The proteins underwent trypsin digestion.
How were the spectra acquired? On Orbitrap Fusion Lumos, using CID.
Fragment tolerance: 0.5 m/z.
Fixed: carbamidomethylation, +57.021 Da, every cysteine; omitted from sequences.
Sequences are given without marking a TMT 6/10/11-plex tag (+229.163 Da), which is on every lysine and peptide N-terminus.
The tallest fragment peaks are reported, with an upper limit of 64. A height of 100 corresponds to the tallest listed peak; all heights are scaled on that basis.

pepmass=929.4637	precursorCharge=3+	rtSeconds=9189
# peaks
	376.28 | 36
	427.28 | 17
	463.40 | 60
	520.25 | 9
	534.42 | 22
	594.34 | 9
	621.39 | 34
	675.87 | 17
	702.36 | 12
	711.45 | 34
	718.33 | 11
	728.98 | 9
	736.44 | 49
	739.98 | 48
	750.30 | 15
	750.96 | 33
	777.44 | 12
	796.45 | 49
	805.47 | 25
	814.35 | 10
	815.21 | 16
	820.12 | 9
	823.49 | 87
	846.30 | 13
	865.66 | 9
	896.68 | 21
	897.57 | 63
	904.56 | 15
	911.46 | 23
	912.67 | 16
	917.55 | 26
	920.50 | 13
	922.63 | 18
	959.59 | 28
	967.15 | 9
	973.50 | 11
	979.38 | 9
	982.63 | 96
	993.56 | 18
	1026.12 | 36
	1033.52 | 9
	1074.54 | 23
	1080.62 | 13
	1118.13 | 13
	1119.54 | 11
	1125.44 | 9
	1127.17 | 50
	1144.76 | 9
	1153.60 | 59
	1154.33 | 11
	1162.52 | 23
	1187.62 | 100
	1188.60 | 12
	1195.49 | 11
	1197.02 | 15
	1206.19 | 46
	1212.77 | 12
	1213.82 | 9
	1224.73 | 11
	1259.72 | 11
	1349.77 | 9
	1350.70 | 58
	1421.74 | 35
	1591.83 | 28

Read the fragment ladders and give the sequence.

In neutral form, the 3+ precursor at m/z 929.4637 has a mass of 2785.369 Da.

The y ladder begins at 19.018 (water plus a proton) and is read from the C-terminus:
y1 376.28: +357.26 = K(+229.16)
y2 463.40: +87.12 = S
y3 534.42: +71.02 = A
y4 621.39: +86.97 = S
y5 736.44: +115.05 = D
y6 823.49: +87.05 = S
y7 922.63: +99.14 = V
y8 993.56: +70.93 = A
y9 1080.62: +87.06 = S
End of the y ladder to MH+: 1705.76 = a gap, left open

Take a proton (1.007) as the start and read the b series from the N-terminus:
b(n) 702.36: +701.35 = a mass that would fit D + K(+229.16), after taking off the terminal +229.16
b(n) 846.30: +143.94 = a mass that would fit G + S
b(n) 959.59: +113.29 = L/I
b(n) 1074.54: +114.95 = D
b(n) 1187.62: +113.08 = L/I
b(n) 1350.70: +163.08 = Y
b(n) 1421.74: +71.04 = A
b(n) 1591.83: +170.09 = a mass that would fit A + V, or G + L/I

Across the two ladders, b 1591.83 to the complement of y 1080.62: 114.93 = D

Together the steps give (701.35 Da)(143.94 Da)LDLYA(170.09 Da)DSAVSDSASK, with each open stretch written as its mass. Any L could be I.

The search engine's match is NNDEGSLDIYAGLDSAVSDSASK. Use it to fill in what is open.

701.35: (+229.16)-NNDE, 701.318 by calculation
143.94: GS, 144.053 by calculation
170.09: GL, 170.106 by calculation
The whole peptide comes to 2785.366 Da, against 2785.369 measured.

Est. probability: 99%
Annotated peaks: 1187.62 [b9], 982.63 [b17^2], 823.49 [y6], 897.57 [b15^2], 463.40 [y2], 1153.60 [b21-18^2], 1350.70 [b10], 1127.17 [b20^2], 796.45 [b13^2], 736.44 [y5], 739.98 [b12^2], 1206.19 [b22^2], 1026.12 [b18^2], 376.28 [y1], 1421.74 [b11], 621.39 [y4], 711.45 [b11^2], 959.59 [b7], 1591.83 [b13], 805.47 [y6-18], 1162.52 [b21^2], 1074.54 [b8], 534.42 [y3], 922.63 [y7], 993.56 [y8], 904.56 [y7-18], 846.30 [b6], 1080.62 [y9], 1118.13 [b20-18^2], 702.36 [b4], 1188.60 [b9 M+1], 973.50 [b17-18^2]